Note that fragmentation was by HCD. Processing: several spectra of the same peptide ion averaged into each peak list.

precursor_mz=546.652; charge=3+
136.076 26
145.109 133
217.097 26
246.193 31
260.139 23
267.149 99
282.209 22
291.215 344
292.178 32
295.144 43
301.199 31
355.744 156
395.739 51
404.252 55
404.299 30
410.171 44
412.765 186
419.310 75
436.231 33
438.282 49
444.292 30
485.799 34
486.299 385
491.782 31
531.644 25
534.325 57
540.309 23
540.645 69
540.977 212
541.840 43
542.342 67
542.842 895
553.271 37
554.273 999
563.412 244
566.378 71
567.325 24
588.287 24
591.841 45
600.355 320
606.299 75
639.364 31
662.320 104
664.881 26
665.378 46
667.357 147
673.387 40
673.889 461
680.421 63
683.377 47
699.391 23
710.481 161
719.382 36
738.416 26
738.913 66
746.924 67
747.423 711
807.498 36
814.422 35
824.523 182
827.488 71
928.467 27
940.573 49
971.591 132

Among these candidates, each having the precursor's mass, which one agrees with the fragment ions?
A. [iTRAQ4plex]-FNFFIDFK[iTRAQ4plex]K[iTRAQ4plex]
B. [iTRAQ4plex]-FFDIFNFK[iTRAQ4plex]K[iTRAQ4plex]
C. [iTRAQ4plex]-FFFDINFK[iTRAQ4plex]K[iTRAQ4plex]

The answer is [iTRAQ4plex]-FFDIFNFK[iTRAQ4plex]K[iTRAQ4plex], option B. Counting the matched b and y ions gives 9 for A, 17 for B and 12 for C.

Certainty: 99%
Fragment annotation: 145.11 (whole tag), 282.21 (y2++), 291.22 (y1+), 292.18 (b1+), 355.74 (y3++), 404.25 (y4-NH3++), 412.77 (y4++), 486.30 (y5++), 534.33 (y6-NH3++), 540.65 (parent-H2O+++), 540.98 (parent-NH3+++), 542.84 (y6++), 554.27 (b3+), 563.41 (y2+), 591.84 (y7-NH3++), 600.36 (y7++), 639.36 (a4+), 664.88 (y8-H2O++), 667.36 (b4+), 673.89 (y8++), 710.48 (y3+), 807.50 (y4-NH3+), 814.42 (b5+), 824.52 (y4+), 928.47 (b6+), 971.59 (y5+)